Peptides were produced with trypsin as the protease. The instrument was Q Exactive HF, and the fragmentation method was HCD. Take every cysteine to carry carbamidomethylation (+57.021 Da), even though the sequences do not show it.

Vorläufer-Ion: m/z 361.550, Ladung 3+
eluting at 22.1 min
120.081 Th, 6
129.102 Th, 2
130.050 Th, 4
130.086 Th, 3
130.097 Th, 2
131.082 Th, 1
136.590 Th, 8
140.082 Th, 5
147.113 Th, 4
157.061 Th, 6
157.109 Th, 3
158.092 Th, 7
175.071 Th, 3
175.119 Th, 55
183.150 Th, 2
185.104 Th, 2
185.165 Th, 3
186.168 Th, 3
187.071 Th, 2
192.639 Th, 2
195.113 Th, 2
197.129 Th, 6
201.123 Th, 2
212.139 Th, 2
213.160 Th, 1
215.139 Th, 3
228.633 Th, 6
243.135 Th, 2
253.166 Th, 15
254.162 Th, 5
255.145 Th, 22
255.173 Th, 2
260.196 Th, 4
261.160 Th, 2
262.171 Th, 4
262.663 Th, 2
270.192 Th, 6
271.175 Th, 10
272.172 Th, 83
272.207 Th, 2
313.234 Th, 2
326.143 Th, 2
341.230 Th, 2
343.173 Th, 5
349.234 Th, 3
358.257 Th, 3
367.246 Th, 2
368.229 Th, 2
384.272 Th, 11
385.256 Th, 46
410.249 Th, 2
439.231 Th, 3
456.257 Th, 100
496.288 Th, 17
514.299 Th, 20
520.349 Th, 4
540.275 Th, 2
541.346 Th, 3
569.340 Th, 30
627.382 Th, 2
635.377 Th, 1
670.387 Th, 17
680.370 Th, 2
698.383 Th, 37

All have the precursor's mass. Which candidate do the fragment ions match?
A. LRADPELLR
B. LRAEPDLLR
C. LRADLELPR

Option C. Matched b and y fragment ions: 6 for A, 3 for B and 12 for C.

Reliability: 99%
Peaks accounted for: 136.590: y2++, 157.109: y1-H2O, 158.092: y1-NH3, 175.119: y1, 187.071: AD internal, 215.139: LE-CO internal, 228.633: b4++, 243.135: LE internal, 253.166: b2-NH3, 254.162: y2-H2O, 255.145: y2-NH3, 270.192: b2, 272.172: y2, 313.234: a3, 341.230: b3, 343.173: RAD internal, 367.246: y3-H2O, 368.229: y3-NH3, 385.256: y3, 439.231: b4-NH3, 456.257: b4, 496.288: y4-H2O, 514.299: y4, 541.346: a5, 569.340: b5, 627.382: y5, 670.387: a6, 680.370: b6-H2O, 698.383: b6